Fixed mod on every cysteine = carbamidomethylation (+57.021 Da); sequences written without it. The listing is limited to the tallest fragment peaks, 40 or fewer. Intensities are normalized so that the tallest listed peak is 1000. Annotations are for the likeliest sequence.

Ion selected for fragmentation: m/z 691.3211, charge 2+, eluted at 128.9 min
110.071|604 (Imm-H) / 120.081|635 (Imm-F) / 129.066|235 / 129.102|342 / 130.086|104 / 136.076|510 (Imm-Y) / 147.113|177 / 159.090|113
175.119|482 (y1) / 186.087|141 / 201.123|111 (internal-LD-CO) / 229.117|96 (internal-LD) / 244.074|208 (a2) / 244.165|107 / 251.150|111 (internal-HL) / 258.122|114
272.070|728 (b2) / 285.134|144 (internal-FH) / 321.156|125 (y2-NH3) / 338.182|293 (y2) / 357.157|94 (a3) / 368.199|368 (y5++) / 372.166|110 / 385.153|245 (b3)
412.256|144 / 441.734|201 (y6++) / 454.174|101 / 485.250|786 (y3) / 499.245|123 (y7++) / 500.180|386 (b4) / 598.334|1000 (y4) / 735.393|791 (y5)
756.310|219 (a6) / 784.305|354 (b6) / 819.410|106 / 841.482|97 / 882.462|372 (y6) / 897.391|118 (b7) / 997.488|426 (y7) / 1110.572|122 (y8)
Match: (pyro)-QCLDFHLFYR, secure
Formula: C65H88N16O16S; Calculated mass: 1380.6285 Da; Error: -0.6 ppm; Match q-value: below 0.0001; Protein: Spectrin alpha chain, erythrocytic 1 (Spta1, P08032); Protein's organism: Mus musculus; Measured neutral mass: 1380.628 Da; Residues whose order the peaks leave open: Q1-C2

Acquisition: Organism: Mus musculus. Sample details: genotype: wild type; material: lung; extract: integral membrane fraction (carbonate-extracted); time: adult. Protein digestion was performed with trypsin.